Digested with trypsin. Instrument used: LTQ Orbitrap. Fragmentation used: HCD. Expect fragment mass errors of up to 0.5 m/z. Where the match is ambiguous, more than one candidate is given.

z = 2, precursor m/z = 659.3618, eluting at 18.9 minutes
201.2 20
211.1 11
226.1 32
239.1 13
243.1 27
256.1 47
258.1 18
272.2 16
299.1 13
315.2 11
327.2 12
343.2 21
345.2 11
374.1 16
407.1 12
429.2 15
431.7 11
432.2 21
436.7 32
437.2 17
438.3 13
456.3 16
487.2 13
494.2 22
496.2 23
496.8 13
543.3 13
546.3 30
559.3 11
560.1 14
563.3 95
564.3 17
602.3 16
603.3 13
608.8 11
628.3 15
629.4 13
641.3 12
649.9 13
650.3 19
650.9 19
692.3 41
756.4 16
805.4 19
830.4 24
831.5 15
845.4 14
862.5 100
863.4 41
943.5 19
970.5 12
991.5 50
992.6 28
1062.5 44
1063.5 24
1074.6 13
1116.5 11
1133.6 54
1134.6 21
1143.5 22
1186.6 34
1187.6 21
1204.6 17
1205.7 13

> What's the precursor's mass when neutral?
Neutral mass = 2 × (m/z − 1.00728) = 1316.709 Da.

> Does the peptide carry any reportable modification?
Modifications to report: none.

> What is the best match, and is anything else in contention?
LAAAEGLEPKYR
Confidence: secure

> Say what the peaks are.
b3 256.1; a4 299.1; b4 327.2; y7^2 431.7; b5 456.3; y4 563.3; y4 13C 564.3; parent-18^2 650.3; y5 692.3; y6 805.4; y7-17 845.4; y7 862.5; y7 13C 863.4; y8 991.5; y8 13C 992.6; y9 1062.5; y9 13C 1063.5; y10 1133.6; y10 13C 1134.6; b11 1143.5; y11 1204.6; y11 13C 1205.7

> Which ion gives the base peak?
m/z 862.5 = y7; the last 7 residues (GLEPKYR), charge 1+.

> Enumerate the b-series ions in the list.
b3, b4, b5 and b11.